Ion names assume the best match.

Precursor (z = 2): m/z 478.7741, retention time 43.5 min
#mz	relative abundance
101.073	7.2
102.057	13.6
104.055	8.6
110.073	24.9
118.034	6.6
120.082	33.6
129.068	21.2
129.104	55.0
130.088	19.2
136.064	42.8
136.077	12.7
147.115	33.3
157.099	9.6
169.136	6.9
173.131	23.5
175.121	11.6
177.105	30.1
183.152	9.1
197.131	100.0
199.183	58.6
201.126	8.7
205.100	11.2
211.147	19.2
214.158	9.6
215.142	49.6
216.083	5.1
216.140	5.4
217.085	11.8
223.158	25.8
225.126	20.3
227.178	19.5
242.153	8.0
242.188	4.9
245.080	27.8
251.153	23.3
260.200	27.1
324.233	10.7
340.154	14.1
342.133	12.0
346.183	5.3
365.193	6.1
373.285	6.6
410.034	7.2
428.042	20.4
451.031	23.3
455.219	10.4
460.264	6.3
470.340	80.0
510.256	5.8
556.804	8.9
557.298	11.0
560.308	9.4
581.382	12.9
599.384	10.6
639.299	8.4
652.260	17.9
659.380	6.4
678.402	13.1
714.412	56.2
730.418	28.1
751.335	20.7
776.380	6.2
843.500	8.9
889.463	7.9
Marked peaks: 147.115 y1 +K | 260.200 y2 +L | 373.285 y3 +L | 470.340 y4 +P | 599.384 y5 +E | 714.412 y6 +D | 129.104 y1-H2O | 130.088 y1-NH3 | 242.188 y2-H2O | 225.126 b2-H2O | 340.154 b3-H2O | 102.057 a1 | 215.142 a2 | 324.233 int. PLL | 342.133 int. DEP | 455.219 int. IDEP
Peptide: EIDEPLLK (99%)
Formula: C43H73N9O15
Precursor mass error: +11.5 ppm
Bonds covered: 6 of 7
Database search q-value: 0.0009
Precursor neutral mass: 955.534 Da
Order not shown by the fragments: E1-I2
Probable second peptide in the scan: ILAVGQLDK, charge 2, m/z 478.80; its peaks: 227.178 b2 | 560.308 y5 | 659.380 y6 | 730.418 y7 | 843.500 y8

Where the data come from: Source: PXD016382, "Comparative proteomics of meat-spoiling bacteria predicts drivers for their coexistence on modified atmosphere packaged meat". Enzyme: trypsin. MS/MS on Q Exactive HF-X, fragmentation by HCD.